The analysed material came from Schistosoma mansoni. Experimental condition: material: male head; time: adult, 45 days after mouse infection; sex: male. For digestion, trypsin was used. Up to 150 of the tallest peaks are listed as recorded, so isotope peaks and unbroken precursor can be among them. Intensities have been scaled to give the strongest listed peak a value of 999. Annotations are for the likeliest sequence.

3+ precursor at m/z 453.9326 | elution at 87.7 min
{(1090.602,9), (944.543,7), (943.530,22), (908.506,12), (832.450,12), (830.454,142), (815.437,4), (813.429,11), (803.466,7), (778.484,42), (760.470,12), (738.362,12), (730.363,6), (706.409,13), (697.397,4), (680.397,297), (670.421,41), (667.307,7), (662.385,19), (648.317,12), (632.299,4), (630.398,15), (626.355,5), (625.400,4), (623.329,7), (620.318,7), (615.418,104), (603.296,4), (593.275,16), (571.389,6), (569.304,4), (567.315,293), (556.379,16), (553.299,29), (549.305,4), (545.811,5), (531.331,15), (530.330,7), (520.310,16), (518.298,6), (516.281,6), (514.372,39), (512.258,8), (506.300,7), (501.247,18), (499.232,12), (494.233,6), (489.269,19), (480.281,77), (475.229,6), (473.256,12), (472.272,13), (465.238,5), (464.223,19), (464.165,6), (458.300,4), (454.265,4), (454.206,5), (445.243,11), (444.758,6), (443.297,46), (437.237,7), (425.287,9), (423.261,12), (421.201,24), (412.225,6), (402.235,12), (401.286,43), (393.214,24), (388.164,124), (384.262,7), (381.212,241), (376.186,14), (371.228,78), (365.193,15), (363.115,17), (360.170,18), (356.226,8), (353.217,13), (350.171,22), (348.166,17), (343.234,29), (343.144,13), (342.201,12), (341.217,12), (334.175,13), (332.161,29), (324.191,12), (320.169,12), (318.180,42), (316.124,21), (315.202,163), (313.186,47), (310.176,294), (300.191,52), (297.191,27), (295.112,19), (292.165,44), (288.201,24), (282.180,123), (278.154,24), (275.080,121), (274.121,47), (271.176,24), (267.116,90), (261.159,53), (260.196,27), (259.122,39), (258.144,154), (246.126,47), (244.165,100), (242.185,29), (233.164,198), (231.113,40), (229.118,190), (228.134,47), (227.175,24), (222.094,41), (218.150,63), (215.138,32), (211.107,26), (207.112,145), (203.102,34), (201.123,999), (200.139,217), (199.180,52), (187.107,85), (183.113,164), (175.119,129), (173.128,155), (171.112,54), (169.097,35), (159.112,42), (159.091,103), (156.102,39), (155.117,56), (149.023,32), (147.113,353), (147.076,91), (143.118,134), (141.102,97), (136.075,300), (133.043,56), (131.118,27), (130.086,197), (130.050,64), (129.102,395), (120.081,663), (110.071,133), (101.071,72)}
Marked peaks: 201.123 y2-NH3+; 120.081 immonium F; 129.102 a2+; 147.113 y1+; 680.397 parent++; 200.139 y2-H2O+; 130.086 y1-NH3+; 315.202 y3+; 830.454 y7+; 388.164 int. LC[Carbamidomethyl]N; 218.150 y2+; 133.043 immonium C(cam); 443.297 y4+; 318.180 int. GIF; 670.421 y6+; 242.185 a3+; 297.191 y3-H2O+; 943.530 y8+; 501.247 int. LC[Carbamidomethyl]NL; 556.379 y5+; 472.272 y8++; 813.429 y7-NH3+; 425.287 y4-H2O+; 1090.602 y9+; 356.226 int. NLK; 530.330 b5+; 545.811 y9++
Matches:
#1 VGIFLC[Carbamidomethyl]NLKPAK [very high]
Mods: carbamidomethylation on C6
Share of listed intensity explained: 41%
Cleavages seen: 9 of 11
Taxon: Schistosoma mansoni
Measured neutral mass: 1358.776 Da